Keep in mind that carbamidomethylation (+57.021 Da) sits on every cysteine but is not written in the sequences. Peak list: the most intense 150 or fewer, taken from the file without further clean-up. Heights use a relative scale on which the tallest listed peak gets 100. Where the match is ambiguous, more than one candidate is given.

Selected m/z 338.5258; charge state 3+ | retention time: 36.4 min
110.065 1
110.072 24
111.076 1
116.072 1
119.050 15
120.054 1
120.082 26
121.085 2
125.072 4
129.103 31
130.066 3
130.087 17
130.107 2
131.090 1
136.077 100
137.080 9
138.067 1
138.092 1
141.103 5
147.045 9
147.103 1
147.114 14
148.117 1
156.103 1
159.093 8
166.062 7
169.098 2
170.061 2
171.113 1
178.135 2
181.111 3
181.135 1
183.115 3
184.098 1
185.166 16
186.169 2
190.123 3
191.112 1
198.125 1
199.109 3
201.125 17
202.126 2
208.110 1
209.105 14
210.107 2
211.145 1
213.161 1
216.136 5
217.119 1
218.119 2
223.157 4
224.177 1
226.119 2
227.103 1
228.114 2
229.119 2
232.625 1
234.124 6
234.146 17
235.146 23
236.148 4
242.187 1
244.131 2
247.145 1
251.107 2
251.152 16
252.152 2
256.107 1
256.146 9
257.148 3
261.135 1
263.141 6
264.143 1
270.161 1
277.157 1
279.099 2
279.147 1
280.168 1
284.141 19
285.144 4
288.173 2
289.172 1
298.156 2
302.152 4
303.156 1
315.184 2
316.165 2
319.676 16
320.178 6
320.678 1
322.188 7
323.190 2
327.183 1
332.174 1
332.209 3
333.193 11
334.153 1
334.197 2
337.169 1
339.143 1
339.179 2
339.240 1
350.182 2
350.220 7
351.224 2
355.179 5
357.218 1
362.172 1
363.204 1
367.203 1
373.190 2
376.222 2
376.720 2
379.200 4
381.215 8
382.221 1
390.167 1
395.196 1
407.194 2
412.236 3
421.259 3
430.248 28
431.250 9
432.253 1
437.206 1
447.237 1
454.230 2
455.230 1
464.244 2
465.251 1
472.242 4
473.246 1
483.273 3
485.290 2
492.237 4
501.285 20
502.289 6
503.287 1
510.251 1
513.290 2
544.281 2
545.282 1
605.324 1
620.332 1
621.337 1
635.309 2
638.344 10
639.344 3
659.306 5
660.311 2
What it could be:
* YVIHAPWK | 99%
PTMs: none; Monoisotopic mass: 1012.5494 Da; Share of listed intensity explained: 68%; Protein: Probable inactive ribonuclease-like protein 13 (RNASE13, Q5GAN3); Location: 73-80; Taxon: Homo sapiens; Precursor neutral mass: 1012.556 Da
Annotation:
  136.08 immonium Y
  129.10 y(1)-H2O
  430.25 y(3)
  110.07 immonium H
  235.15 a(2)
  501.29 y(4)
  284.14 internal PW
  130.09 y(1)-NH3
  251.15 internal IH
  185.17 internal VI-CO
  319.68 y(5)^2
  147.11 y(1)
  209.11 internal HA
  333.19 y(2)
  638.34 y(5)
  431.25 y(3)+i
  137.08 immonium Y+i
  256.15 internal PW-CO
  159.09 immonium W
  350.22 internal VIH
  322.19 internal IHA
  502.29 y(4)+i
  320.18 y(5)^2+i
  263.14 b(2)
  355.18 internal APW
  141.10 internal AP-CO
  223.16 internal IH-CO
  236.15 a(2)+i
  492.24 internal HAPW
  285.14 internal PW+i
  483.27 y(4)-H2O
  181.11 internal HA-CO
  639.34 y(5)+i
  421.26 internal VIHA
  257.15 internal PW-CO+i
  412.24 y(3)-H2O
  316.17 y(2)-NH3
  376.22 b(3)
  130.11 y(1)-H2O+i
  513.29 b(4)
  334.20 y(2)+i
  169.10 internal AP
  351.22 internal VIH+i
  315.18 y(2)-H2O
  186.17 internal VI-CO+i
  323.19 internal IHA+i
  485.29 a(4)
  210.11 internal HA+i
  213.16 internal VI
  503.29 y(4)+2i
  432.25 y(3)+2i
  131.09 y(1)-NH3+i
  148.12 y(1)+i
  111.08 immonium H+i
  320.68 y(5)^2+2i
  264.14 b(2)+i

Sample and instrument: The biological source of the sample is Homo sapiens. Which fragmentation method? HCD.